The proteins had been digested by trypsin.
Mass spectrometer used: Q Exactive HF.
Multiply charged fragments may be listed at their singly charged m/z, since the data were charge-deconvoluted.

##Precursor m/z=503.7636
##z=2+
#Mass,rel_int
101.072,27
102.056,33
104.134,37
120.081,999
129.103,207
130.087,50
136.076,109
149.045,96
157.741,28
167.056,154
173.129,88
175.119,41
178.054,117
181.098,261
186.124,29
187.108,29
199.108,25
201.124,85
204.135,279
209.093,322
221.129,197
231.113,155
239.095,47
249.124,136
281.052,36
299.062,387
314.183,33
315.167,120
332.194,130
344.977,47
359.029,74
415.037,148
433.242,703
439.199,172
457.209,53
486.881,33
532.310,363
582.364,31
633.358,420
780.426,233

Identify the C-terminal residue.
It is lysine (K).

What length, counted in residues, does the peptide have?
Residue count: 9.

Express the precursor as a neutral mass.
Taking the proton mass 1.00728 off the m/z and then multiplying by 2 gives 1005.513 Da.

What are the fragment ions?
120.081 F immonium
433.242 y4
633.358 y6
532.310 y5
209.093 b2-H2O
204.135 y2
780.426 y7
129.103 y1-H2O
221.129 int(FT-CO)
231.113 int(FT-H2O)
249.124 int(FT)
332.194 y3
315.167 y3-NH3
173.129 int(TV-CO)
201.124 int(TV)
457.209 b4-H2O
130.087 y1-NH3
314.183 y3-H2O
102.056 a1
187.108 y2-NH3
186.124 y2-H2O
101.072 Q immonium
199.108 a2

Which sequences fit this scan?
EPFTVTQGK 99%

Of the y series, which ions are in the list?
y2, y3, y4, y5, y6 and y7.